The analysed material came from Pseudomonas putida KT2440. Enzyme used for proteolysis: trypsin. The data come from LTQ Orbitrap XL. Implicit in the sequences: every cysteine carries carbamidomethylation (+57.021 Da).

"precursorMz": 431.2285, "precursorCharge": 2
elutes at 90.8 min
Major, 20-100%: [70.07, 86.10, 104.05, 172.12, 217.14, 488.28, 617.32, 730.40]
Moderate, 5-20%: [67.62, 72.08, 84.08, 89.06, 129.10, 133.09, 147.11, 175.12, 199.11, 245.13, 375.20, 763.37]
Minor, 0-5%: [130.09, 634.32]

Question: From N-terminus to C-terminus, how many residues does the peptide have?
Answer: Residue count: 7.

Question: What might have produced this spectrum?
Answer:
- MLELAER	0.98

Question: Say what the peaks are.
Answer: 86.10 [imm(L/I)], 104.05 [imm(M)], 175.12 [y(1)+], 217.14 [a(2)+], 245.13 [b(2)+], 375.20 [y(3)+], 488.28 [y(4)+], 617.32 [y(5)+], 730.40 [y(6)+]

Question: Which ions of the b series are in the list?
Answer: b2.

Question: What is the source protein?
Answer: YebG family protein (PP_4616, Q88E52), residues 29 to 35.

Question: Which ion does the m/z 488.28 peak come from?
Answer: Identity of m/z 488.28: y(4)+ - the last 4 residues (LAER), charge 1+.